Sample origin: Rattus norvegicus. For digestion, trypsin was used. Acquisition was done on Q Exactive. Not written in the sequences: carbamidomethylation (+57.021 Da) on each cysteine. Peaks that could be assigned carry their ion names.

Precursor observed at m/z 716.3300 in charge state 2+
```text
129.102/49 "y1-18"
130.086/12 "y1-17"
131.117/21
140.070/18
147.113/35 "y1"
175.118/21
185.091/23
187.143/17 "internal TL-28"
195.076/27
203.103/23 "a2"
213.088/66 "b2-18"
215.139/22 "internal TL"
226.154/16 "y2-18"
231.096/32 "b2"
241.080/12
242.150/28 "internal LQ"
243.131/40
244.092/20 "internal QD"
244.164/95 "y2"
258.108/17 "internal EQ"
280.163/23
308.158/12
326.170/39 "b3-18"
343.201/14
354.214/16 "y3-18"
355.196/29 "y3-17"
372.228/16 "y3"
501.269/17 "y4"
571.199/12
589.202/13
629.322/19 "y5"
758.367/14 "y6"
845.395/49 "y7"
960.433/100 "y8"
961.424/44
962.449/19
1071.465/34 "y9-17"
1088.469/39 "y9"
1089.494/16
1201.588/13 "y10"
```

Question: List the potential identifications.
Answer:
  ETLQDSEQEQPK (almost certain, 99%)

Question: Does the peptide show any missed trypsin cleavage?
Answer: It has none.

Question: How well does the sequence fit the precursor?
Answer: We calculate m/z 716.3335, so the error is -4.9 ppm.

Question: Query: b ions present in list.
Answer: b2.